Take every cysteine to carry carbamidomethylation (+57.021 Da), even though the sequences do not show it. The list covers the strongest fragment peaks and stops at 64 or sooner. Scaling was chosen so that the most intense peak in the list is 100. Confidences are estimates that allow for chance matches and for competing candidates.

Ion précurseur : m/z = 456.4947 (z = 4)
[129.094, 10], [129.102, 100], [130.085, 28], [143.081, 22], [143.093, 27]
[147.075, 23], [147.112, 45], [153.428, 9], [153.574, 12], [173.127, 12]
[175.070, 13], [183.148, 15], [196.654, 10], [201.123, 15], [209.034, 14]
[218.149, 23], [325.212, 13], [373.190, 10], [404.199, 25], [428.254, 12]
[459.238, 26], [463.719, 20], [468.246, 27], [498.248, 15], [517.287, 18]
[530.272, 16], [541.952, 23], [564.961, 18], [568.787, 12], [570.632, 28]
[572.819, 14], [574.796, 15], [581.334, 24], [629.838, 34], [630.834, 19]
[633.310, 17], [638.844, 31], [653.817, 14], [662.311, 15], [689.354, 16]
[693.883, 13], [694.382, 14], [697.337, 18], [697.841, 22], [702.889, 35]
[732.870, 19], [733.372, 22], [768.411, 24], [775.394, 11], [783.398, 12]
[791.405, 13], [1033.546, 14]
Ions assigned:
y1 +K 147.112
y2 +A 218.149
y8 2+ 468.246
y10 2+ +LL 581.334
y11 2+ +D 638.844
y12 2+ +K 702.889
y13 2+ +M 768.411
y15 3+ +SS 570.632
b2 +IS 201.123
b6 662.311
b7 +L 775.394
y1-H2O 129.102
y1-NH3 130.085
y4-NH3 428.254
y8-H2O 2+ 459.238
y10-NH3 2+ 572.819
y11-H2O 2+ 629.838
y12-H2O 2+ 693.883
y12-NH3 2+ 694.382
a2 173.127
SS-CO internal 147.075
SS internal 175.070
Best hit: ISSMKDLLPILEQVAK, carrying a calcium ion in place of two protons (+37.947 Da) at an undetermined site
Chance of being right: 0.90
Protein: Chaperonin GroEL (groEL, A0A0K2G9S5)
Position in protein: 226-241

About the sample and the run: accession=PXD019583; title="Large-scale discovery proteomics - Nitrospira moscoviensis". The sample was prepared from Nitrospira moscoviensis. For digestion, trypsin was used. The instrument used was Q Exactive.